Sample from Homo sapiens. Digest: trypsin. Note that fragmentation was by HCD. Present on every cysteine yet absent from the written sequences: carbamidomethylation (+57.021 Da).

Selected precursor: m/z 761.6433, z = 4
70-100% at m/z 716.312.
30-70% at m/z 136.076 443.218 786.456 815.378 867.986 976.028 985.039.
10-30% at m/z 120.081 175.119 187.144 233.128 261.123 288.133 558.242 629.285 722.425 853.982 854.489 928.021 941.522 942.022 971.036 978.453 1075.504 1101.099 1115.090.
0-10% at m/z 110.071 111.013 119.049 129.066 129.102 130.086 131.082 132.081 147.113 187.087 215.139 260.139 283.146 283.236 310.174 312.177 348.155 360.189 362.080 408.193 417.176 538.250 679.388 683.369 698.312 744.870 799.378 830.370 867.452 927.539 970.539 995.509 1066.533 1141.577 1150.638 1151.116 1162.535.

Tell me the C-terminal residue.
Arginine, symbol R.

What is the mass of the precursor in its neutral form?
Result 3042.544 Da; calc: (m/z − 1.00728) × 4.

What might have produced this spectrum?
{"TLYTQIRNRALIQYFSPYVSADMHR": "99%"}

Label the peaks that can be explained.
- 110.07: Imm-H
- 120.08: Imm-F
- 136.08: Imm-Y
- 175.12: y1+
- 187.14: a2+
- 215.14: b2+
- 233.13: internal-PY-CO
- 261.12: internal-PY
- 312.18: y2+
- 348.16: internal-SPY
- 360.19: b3-H2O+
- 408.19: y7++
- 443.22: y3+
- 538.25: y9++
- 558.24: y4+
- 629.29: y5+
- 698.31: y6-H2O+
- 716.31: y6+
- 722.43: b12++
- 786.46: b13++
- 815.38: y7+
- 867.99: b14++
- 941.52: b15++
- 942.02: b15++ M+1
- 976.03: b16-H2O++
- 978.45: y8+
- 985.04: b16++
- 1075.50: y9+
- 1115.09: b18++
- 1162.54: y10+